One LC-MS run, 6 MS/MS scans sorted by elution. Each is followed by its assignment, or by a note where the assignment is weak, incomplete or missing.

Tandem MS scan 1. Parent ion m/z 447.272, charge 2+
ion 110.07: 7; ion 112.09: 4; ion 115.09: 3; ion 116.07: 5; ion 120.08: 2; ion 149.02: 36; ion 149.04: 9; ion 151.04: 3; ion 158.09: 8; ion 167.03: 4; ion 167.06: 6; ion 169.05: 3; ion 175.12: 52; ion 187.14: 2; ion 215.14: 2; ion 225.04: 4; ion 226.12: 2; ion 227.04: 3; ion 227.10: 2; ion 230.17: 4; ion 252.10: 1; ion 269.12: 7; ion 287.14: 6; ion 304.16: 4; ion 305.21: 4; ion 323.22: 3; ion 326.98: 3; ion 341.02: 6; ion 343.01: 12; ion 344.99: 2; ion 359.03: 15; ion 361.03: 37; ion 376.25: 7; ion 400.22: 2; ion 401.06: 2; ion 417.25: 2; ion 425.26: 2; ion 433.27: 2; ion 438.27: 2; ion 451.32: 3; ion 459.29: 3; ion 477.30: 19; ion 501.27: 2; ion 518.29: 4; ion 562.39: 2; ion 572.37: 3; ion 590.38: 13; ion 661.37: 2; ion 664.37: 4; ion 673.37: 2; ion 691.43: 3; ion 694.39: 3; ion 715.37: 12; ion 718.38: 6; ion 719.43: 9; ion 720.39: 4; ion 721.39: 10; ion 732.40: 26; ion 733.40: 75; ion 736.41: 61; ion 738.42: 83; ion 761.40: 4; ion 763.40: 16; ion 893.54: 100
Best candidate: unidentified

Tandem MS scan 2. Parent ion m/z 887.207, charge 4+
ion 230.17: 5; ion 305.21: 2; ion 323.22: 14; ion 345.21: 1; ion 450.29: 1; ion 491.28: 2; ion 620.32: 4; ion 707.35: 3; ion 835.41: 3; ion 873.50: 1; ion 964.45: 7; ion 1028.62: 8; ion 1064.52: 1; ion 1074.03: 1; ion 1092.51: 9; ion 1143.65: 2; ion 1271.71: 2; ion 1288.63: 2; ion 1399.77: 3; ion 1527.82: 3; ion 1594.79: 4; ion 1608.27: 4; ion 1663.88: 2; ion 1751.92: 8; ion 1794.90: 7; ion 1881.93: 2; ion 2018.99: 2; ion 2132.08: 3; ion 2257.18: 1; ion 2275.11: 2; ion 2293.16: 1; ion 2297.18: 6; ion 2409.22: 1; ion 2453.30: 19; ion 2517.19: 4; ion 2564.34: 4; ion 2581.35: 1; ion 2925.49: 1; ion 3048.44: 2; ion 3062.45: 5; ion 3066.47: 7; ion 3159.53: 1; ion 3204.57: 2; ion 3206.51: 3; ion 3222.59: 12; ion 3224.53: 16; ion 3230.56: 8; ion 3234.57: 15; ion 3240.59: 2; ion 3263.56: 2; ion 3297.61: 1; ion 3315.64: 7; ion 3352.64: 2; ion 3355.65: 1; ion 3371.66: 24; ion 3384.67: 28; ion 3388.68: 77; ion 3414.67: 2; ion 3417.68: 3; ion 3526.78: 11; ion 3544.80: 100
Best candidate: none found

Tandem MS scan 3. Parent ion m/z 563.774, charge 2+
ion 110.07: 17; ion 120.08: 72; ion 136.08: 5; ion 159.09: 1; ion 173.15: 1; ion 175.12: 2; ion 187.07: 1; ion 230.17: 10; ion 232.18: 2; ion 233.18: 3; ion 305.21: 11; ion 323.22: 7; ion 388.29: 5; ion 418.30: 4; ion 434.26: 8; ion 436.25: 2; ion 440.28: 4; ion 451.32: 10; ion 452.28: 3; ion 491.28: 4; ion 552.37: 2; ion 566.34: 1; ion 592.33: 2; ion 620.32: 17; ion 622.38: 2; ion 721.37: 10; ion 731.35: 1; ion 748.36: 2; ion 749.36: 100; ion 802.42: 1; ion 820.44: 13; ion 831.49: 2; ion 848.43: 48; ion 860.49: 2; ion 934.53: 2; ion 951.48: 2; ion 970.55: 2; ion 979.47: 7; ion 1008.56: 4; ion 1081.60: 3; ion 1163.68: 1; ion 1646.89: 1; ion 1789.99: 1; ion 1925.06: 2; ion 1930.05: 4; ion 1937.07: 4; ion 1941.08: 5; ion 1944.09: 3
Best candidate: unassigned

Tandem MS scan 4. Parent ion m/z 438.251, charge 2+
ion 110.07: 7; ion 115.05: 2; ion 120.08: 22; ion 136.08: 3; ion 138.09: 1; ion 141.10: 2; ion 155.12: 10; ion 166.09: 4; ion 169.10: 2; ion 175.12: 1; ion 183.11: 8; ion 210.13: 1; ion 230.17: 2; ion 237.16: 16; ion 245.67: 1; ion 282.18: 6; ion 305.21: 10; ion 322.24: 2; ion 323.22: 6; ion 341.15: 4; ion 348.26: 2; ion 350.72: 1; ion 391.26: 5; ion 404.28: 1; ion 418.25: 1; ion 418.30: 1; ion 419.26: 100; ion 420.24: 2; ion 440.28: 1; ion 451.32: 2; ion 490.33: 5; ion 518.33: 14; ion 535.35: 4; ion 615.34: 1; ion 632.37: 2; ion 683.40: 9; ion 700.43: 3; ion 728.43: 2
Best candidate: no peptide assigned

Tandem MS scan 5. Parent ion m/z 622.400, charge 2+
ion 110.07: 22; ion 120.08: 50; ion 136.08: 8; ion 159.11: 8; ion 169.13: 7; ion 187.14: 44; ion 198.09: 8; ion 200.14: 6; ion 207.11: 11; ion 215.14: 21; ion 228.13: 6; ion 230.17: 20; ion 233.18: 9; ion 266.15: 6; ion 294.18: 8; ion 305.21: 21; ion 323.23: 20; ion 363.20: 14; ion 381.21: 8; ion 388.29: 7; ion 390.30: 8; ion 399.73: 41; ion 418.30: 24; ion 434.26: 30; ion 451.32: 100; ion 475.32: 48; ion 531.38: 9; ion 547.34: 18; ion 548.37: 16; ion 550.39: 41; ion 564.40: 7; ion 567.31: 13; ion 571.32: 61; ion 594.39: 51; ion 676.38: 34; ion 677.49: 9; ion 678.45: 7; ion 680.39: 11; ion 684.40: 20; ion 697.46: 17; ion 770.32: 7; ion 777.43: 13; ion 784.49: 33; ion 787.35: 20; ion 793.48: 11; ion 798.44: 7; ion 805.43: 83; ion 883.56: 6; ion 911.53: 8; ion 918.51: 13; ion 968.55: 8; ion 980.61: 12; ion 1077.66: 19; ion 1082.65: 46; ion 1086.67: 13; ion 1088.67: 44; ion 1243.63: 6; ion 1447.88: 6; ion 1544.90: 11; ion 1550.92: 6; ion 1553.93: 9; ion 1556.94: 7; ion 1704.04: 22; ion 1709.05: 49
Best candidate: no reliable match

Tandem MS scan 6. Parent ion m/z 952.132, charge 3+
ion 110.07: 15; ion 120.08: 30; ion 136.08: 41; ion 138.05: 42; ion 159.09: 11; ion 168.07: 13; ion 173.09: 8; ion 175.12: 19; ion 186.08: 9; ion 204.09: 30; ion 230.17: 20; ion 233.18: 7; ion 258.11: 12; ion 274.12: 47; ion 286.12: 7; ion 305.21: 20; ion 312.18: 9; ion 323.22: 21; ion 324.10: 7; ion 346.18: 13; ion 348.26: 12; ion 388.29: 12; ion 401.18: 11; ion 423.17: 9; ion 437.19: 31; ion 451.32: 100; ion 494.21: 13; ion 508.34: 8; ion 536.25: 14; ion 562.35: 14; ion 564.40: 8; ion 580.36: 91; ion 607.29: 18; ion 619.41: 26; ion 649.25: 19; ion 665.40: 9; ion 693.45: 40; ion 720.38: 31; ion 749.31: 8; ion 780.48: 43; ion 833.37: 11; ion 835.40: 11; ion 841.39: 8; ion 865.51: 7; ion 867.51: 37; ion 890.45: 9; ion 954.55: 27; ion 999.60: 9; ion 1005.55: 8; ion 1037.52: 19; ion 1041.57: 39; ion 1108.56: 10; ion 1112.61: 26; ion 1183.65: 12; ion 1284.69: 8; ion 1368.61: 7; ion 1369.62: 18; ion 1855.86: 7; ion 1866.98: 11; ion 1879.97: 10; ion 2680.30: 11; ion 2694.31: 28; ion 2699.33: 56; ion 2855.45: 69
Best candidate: unassigned

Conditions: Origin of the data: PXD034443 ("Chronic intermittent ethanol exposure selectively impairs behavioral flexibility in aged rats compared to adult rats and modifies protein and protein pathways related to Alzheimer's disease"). This sample is of Rattus norvegicus origin. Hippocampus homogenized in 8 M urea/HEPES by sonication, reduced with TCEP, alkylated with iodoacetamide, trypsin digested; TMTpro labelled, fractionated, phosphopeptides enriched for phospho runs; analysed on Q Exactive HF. Recorded for this sample: material: hippocampus; time: young adult (8 weeks old at start); tmt mix: ethanol gavage and water gavage rats; fraction: 17. Peptides were generated by digestion with trypsin. The measurements were made on Q Exactive HF.